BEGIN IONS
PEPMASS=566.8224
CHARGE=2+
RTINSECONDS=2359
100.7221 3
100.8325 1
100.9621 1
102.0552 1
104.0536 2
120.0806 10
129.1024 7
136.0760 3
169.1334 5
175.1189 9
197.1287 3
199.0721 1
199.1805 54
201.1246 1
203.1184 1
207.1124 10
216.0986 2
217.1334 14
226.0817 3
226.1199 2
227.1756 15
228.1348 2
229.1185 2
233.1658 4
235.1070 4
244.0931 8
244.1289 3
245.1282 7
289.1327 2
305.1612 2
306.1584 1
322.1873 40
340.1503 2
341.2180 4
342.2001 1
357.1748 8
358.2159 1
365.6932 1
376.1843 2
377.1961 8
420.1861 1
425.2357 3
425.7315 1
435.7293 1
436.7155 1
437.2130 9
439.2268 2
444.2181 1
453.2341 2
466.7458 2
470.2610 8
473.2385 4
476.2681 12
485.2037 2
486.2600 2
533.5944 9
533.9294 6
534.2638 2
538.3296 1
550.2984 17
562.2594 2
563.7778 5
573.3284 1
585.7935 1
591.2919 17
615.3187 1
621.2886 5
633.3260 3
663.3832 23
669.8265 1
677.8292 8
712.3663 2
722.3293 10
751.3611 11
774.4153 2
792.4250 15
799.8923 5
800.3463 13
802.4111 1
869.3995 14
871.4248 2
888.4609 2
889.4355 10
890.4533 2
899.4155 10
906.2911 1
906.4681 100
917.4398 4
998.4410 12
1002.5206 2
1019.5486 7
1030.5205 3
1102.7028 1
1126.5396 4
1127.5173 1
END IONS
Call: LINELLDFR (99%)
Modified residues: none
Molecular formula: C52H85N13O15
Theoretical neutral mass: 1131.6288 Da
Precursor error: +1.3 ppm
Backbone bonds with an ion: 8 of 8
Observed mass: 1131.630 Da
Residues whose order the peaks leave open: none
Explained peaks:
- E immonium, 102.0552
- F immonium, 120.0806
- y1, 175.1189
- a2, 199.1805
- int. LD-28, 201.1246
- int. NE-28, 216.0986
- int. NE-18, 226.0817
- b2, 227.1756
- int. IN, 228.1348
- int. LD, 229.1185
- int. NE, 244.0931
- y2-17, 305.1612
- y2, 322.1873
- b3, 341.2180
- int. LLD, 342.2001
- int. INE, 357.1748
- int. LDF, 376.1843
- y3-17, 420.1861
- y3, 437.2130
- b4-17, 453.2341
- b4, 470.2610
- y4, 550.2984
- y5, 663.3832
- y6-18, 774.4153
- y6, 792.4250
- y7-18, 888.4609
- y7-17, 889.4355
- y7, 906.4681
- y8-17, 1002.5206
- y8, 1019.5486
Apparently also in the isolation window: VPFLDKEFMDVAMR [z=3] - b2 197.1287, y2 306.1584, y3 377.1961, y4 476.2681, y5 591.2919, y6 722.3293, y7 869.3995, y8 998.4410, y9 1126.5396

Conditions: The study's record names Cellulophaga lytica and Pseudosulfitobacter pseudonitzschiae. The protease here was trypsin. Instrument and fragmentation method: Orbitrap Exploris 480, HCD.